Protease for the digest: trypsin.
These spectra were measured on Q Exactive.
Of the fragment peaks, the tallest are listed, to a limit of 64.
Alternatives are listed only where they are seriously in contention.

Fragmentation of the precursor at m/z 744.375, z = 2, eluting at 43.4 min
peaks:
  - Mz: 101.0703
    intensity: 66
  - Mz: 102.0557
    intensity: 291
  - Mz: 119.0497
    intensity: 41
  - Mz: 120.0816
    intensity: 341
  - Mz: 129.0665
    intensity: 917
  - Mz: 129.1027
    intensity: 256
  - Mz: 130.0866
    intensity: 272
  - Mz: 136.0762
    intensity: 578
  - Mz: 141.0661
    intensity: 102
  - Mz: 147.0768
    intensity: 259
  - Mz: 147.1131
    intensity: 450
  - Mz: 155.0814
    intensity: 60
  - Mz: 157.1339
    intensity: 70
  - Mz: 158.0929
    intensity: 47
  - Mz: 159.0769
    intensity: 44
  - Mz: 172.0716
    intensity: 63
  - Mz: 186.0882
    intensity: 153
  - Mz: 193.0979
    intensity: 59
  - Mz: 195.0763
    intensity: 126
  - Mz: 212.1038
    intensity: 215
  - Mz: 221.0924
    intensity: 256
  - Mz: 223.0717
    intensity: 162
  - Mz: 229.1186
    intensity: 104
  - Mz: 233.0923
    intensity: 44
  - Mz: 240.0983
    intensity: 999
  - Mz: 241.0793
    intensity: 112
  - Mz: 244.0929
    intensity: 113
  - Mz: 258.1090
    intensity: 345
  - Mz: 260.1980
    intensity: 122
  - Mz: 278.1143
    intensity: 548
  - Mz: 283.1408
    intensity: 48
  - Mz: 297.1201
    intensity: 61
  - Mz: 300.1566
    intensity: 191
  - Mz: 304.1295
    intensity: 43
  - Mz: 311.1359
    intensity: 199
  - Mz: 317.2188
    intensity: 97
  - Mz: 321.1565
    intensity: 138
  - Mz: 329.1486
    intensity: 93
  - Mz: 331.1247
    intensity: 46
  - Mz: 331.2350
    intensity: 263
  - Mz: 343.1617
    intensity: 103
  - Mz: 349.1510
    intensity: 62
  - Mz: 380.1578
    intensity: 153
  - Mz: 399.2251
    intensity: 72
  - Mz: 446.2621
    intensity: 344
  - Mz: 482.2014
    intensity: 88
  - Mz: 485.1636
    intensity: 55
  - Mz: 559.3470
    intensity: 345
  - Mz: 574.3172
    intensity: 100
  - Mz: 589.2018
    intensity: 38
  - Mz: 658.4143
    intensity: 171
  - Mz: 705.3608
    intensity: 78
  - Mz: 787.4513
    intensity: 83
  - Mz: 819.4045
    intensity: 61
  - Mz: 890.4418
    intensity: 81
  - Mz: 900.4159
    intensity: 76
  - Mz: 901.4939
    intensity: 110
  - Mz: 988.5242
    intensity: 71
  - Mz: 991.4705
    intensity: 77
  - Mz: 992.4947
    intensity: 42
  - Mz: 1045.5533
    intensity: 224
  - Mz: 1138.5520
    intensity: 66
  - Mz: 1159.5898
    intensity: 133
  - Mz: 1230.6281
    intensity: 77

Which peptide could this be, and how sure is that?
* EQANGSNEVLDAIK | confident, 99%

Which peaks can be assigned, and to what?
ion	m/z
Imm-Q	101.0703
a1	102.0557
y1-H2O	129.1027
y1-NH3	130.0866
y1	147.1131
int AN-CO	158.0929
int NG	172.0716
int AN	186.0882
int EV	229.1186
b2-H2O	240.0983
b2-NH3	241.0793
int NE	244.0929
b2	258.1090
y2	260.1980
int LDA	300.1566
b3-H2O	311.1359
b3	329.1486
int SNE	331.1247
y3	331.2350
int NEV	343.1617
int VLDA	399.2251
y4	446.2621
b5-H2O	482.2014
y5	559.3470
y6	658.4143
y7	787.4513
y8	901.4939
y9	988.5242
y10	1045.5533
y11	1159.5898
y12	1230.6281

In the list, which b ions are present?
b2 and b3.